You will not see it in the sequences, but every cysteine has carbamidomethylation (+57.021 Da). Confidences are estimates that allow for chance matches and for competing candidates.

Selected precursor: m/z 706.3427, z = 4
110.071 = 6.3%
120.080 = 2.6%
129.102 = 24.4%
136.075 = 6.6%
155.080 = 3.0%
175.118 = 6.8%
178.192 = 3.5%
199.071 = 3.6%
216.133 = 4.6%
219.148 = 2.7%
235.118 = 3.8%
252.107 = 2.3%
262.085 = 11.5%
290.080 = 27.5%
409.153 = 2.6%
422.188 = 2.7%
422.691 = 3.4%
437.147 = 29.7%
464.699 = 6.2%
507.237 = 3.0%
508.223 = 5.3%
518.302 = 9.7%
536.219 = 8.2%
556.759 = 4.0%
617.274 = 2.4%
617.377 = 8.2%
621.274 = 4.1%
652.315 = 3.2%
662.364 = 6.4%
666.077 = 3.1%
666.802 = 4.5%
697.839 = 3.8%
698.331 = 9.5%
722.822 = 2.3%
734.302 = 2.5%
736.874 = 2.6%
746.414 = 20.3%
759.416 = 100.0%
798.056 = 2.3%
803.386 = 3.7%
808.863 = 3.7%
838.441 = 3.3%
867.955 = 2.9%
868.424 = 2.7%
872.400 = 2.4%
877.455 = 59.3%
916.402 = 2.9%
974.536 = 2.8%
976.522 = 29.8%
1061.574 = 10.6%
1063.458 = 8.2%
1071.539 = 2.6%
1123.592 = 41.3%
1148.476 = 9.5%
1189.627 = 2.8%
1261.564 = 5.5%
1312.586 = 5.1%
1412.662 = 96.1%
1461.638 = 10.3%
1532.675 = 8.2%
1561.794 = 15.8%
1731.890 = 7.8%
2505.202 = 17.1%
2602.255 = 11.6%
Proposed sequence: YGPPHETDGHGLAEATQSSKPGSVMLR
Est. probability: 0.99
PTMs: none
Precursor mass error: -1.3 ppm
Explained intensity: 34%
Neutral mass: 2821.342 Da
Stretches of unproven order: Y1-G2, H5-E6, T7-H10, S19-K20, G22-L26
Explained peaks:
y7	759.42
y24	2505.20
y15	1561.79
y25	2602.26
y10	1061.57
b14	1461.64
b11	1148.48
b15	1532.68
y17	1731.89
y1	175.12
imm(Y)	136.08
y6	662.36
imm(H)	110.07
b12	1261.56
b13²⁺	666.80
y23³⁺	803.39
b18-NH3²⁺	916.40
y9	974.54
y11	1189.63
y21²⁺	1071.54
y14-H2O²⁺	736.87
b17-H2O²⁺	872.40
internal GHG	252.11

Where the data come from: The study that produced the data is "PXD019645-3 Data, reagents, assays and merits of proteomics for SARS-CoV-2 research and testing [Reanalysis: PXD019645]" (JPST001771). Sample conditions: material: cells. Digestion was done with trypsin. Acquired on Orbitrap Fusion Lumos.